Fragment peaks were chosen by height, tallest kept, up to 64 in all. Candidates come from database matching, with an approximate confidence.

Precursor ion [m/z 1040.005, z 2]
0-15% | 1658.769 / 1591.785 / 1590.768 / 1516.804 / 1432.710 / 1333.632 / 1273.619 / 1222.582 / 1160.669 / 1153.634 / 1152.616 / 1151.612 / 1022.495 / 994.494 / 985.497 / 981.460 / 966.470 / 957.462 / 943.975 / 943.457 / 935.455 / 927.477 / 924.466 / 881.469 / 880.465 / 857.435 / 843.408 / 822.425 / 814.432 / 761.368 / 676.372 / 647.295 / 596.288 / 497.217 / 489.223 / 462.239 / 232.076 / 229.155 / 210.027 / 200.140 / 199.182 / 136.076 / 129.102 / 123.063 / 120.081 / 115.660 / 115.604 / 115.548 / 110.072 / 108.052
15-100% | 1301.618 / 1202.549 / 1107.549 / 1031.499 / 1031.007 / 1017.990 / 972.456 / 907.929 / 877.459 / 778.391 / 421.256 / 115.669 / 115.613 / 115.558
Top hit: AC(+57.02)TRGTPLDTEVPMERVF
How sure: 99%
Modified residues: carbamidomethylation on C2
Cleavages seen: 10 of 17
Protein match: Pyruvate carboxylase, mitochondrial (PC, P11498)
Protein positions: 815-832
Residues the ladder does not order: A1-C2, T3-R4, G5-T6, P7-L8, T10-E11, P13-E15
What each peak is:
mz,ion
421.256,y3+
778.391,y6+
877.459,y7+
1107.549,y9+
1222.582,y10+
1432.710,y12+
1590.768,y14+
924.466,y16++
232.076,b2+
489.223,b4+
647.295,b6+
857.435,b8+
972.456,b9+
1202.549,b11+
1301.618,b12+
1658.769,b15+
907.929,b16++
957.462,b17++
761.368,y6-NH3+
1273.619,a12+
1031.007,p-H2O++
1031.499,p-NH3++
120.081,immonium F
1591.785,y14+ isotope

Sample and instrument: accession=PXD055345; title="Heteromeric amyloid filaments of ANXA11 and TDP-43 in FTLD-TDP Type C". Species of origin: Homo sapiens. Sample details: material: prefrontal cortex, sarkosyl-insoluble filament extract; clinical group: FTLD-TDP type C; extract: sarkosyl-insoluble, chymotrypsin digest; fraction: 3. enzyme=chymotrypsin. Acquisition: HCD on Q Exactive Plus.